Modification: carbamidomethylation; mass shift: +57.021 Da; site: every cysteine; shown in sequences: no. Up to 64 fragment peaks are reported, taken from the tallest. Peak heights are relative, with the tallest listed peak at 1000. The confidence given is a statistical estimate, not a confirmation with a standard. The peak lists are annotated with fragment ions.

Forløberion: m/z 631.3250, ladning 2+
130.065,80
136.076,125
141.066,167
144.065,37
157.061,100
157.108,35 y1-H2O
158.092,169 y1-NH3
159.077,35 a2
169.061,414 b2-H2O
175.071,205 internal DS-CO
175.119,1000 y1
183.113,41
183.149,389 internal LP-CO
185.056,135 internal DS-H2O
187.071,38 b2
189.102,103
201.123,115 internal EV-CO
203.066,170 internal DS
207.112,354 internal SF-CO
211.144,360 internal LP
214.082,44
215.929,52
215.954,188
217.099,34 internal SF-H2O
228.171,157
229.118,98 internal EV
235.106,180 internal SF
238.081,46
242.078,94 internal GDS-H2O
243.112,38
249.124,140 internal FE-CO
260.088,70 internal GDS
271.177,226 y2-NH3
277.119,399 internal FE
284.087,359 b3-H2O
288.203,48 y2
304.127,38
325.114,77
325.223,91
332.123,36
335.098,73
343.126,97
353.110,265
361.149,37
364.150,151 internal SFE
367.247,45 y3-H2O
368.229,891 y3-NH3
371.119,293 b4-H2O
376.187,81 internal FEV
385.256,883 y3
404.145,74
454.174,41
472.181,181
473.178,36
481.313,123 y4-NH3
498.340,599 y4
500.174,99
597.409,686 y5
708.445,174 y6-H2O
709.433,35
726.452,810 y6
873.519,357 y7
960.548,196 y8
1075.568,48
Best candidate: EGDSFEVLPLR
How sure: 0.99
Share of listed intensity explained: 81% | Bond coverage: 9 of 10 | Protein match: Opticin (OPTC, Q9UBM4) | Neutral mass: 1260.635 Da | Order not shown by the fragments: E1-G2

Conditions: The sample is from Homo sapiens. Sample details: material: aqueous humor; method: label-free shotgun LC-MS/MS, Q Exactive. Enzyme used for proteolysis: trypsin. Tandem mass spectra were obtained by HCD.